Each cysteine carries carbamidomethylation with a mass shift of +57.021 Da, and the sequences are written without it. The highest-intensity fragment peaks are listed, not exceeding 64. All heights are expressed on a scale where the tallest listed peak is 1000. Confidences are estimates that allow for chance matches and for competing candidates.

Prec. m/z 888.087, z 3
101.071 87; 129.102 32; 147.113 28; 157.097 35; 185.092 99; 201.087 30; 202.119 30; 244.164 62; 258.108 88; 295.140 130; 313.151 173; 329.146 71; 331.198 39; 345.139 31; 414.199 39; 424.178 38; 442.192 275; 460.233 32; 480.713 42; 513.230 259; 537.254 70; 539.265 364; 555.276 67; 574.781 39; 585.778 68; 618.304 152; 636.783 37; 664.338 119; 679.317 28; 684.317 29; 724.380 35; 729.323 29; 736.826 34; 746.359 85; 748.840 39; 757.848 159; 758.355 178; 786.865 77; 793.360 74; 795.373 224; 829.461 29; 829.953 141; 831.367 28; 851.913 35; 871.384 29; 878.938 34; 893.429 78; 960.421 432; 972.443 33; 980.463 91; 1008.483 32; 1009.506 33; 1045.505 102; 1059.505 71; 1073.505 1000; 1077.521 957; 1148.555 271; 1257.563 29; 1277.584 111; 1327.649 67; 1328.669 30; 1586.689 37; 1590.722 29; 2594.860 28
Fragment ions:
147.113 y1
244.164 y2
331.198 y3
460.233 y4
618.304 y6
746.359 y7
893.429 y8
980.463 y9
1077.521 y10
539.265 y10^2
1148.555 y11
574.781 y11^2
1277.584 y12
795.373 y15^2
851.913 y16^2
831.367 b7
960.421 b8
480.713 b8^2
1073.505 b9
537.254 b9^2
585.778 b10^2
757.848 b13^2
793.360 b14^2
129.102 y1-H2O
157.097 y3-H2O^2
1059.505 y10-H2O
786.865 y15-NH3^2
684.317 b12-H2O^2
748.840 b13-H2O^2
1045.505 a9
185.092 int. PS
201.087 int. EA
258.108 int. QE
295.140 int. PSQ-H2O
313.151 int. PSQ
329.146 int. QEA
345.139 int. SQE
442.192 int. PSQE
513.230 int. PSQEA
101.071 Q immonium
758.355 b13^2+i
Best match: ASCQRDLELPSQEAPSFQGTESPK
ID confidence: 0.99
Close rivals: none
Modified residues: only the fixed ones
Elemental formula: C111H176N32O42S
Cleavages seen: 15 of 23
Protein match: Inactive rhomboid protein 2 (RHBDF2, Q6PJF5)
Protein's organism: Homo sapiens
Residues the ladder does not order: A1-L7, S11-Q12, G19-T20

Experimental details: Source organism: Homo sapiens. Sample details: material: colorectal tissue, microdissected cells (FFPE); clinical group: adenoma. Proteolysis was carried out with trypsin. Fragmentation method: HCD.